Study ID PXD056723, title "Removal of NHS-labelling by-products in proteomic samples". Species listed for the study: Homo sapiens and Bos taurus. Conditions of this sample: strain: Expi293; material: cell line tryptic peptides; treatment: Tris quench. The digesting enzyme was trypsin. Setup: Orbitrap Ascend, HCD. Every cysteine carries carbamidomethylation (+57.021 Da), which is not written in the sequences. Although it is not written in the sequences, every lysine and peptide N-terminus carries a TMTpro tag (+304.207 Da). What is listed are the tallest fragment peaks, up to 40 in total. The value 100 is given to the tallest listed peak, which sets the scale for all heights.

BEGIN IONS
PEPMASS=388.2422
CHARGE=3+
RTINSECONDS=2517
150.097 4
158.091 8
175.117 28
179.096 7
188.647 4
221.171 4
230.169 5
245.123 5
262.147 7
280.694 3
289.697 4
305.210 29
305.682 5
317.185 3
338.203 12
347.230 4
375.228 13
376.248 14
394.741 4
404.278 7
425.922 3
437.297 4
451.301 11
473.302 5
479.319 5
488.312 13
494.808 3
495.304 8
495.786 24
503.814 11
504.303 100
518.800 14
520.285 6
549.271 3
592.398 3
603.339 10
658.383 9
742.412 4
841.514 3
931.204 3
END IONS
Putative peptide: VRDILSR
Conf.: very likely
PTMs: only the fixed ones; Explained intensity: 40%
Assigned peaks:
mz,ion
305.210,cleaved tag
175.117,y_1
488.312,y_4
375.228,y_3
338.203,b_3 2+
451.301,b_5 2+
603.339,y_5
658.383,b_3-NH3
158.091,y_1-NH3
404.278,b_1
262.147,y_2
245.123,y_2-NH3
742.412,y_6-NH3
394.741,b_4 2+
280.694,b_2 2+
494.808,b_6 2+